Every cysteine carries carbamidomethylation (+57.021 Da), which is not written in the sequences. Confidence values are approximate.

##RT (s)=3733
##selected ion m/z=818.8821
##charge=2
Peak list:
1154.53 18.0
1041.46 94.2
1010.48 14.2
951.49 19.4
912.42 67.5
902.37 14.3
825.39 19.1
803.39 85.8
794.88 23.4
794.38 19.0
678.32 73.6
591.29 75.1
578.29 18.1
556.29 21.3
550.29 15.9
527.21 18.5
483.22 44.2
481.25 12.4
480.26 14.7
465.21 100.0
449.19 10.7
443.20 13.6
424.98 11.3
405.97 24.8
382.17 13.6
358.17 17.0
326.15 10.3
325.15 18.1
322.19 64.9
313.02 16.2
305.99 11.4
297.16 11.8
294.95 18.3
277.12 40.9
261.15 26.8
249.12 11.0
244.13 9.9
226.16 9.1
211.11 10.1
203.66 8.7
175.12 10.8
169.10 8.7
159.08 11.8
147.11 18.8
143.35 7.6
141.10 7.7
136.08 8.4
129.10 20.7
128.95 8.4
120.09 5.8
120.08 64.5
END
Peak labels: 465.21 b5-H2O | 1041.46 y9 | 591.29 y5 | 678.32 y6 | 912.42 y8 | 322.19 y2 | 120.08 imm. F | 483.22 b5 | 825.39 y7 | 794.38 b8-H2O | 578.29 b6-H2O | 325.15 b3 | 1154.53 y10 | 382.17 b4 | 159.08 int GT | 297.16 a3 | 175.12 y1
Match: [Gln->pyro-Glu]-QNVGTLESFSPGDFR (98%)
Molecular formula: C72H105N19O25; Theoretical neutral mass: 1635.7529 Da; Precursor error: -2.0 ppm; Explained intensity: 56%; Species: Homo sapiens; Precursor neutral mass: 1635.750 Da; Order taken from the database: Q1-V3, P11-D13

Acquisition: Taxonomy: Homo sapiens. Digestion enzyme: trypsin. Peptides were fragmented with HCD.